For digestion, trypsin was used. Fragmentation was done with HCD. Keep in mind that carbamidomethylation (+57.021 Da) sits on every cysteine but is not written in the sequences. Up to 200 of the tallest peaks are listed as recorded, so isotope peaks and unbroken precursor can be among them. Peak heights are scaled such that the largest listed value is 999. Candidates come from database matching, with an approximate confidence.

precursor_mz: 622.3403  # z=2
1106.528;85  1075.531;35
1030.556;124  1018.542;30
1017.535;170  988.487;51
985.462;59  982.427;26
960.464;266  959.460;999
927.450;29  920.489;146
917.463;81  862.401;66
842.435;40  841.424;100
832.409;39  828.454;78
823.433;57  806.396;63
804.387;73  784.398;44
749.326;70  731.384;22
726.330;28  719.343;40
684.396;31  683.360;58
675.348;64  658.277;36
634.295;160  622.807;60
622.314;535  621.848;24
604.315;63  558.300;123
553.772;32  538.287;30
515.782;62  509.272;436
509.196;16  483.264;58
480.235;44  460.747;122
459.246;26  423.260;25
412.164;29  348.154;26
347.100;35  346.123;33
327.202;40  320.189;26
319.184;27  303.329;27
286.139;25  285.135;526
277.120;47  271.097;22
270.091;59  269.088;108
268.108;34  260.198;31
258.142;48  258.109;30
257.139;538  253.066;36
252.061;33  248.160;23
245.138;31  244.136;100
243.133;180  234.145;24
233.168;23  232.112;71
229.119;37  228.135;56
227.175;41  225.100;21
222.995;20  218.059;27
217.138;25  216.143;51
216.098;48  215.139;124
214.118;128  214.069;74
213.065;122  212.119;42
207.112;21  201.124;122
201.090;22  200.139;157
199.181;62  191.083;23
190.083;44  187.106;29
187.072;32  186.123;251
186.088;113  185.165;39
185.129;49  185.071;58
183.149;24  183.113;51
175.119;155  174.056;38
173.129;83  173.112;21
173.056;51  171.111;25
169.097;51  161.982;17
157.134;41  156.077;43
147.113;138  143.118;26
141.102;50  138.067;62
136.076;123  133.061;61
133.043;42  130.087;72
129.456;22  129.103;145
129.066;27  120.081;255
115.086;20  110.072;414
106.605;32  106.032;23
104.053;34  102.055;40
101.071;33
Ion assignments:
102.055 E immonium
110.072 H immonium
129.103 y1-H2O+
130.087 y1-NH3+
136.076 Y immonium
147.113 y1+
186.123 a2+
214.118 b2+
260.198 y2+
327.202 b3+
423.260 y3+
515.782 y8++
538.287 y4+
675.348 y5+
804.387 y6+
1030.556 y8+
What it could be:
1) NVLLEHDYLK, 99%
Modified residues: none | Mass error: +4.2 ppm | Cleavages seen: 8 of 9 | Order not fixed by the main ion series: N1-V2